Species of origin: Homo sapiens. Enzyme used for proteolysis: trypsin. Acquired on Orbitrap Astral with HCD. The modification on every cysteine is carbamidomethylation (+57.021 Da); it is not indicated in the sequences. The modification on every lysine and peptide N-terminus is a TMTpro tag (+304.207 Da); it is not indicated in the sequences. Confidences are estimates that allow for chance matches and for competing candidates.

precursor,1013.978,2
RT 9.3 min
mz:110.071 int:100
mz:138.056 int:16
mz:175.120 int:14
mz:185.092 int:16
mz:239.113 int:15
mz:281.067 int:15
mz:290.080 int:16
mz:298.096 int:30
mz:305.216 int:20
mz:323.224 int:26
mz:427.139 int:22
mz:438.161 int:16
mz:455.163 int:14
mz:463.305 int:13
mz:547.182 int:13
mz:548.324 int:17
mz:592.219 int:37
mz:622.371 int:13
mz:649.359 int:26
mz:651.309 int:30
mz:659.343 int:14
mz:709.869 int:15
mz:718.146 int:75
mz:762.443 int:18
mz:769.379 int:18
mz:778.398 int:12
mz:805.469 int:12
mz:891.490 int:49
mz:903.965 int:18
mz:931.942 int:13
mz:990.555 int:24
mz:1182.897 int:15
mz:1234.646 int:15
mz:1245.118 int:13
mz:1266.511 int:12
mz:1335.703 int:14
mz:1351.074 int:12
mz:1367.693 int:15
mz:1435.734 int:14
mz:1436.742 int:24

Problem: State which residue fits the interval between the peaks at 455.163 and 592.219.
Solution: Delta = 137.056; match: histidine (H) (residue mass 137.059).

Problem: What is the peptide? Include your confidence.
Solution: WGTIEVENTTHCEF - confident

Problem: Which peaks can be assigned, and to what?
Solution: 455.163: y3; 592.219: y4; 548.324: b2; 649.359: b3; 762.443: b4; 891.490: b5; 990.555: b6; 1435.734: b10; 778.398: b11-17^2+; 463.305: a1; 427.139: internal-HCE; 110.071: Imm-H; 305.216: whole tag; 1436.742: b10 isotope

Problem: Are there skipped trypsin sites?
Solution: No missed cleavages.

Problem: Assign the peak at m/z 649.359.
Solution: At m/z 649.359: b3, corresponding to the first 3 residues (WGT), charge 1+.

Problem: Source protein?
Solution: Septin-9 (SEPTIN9, Q9UHD8), residues 520 to 533.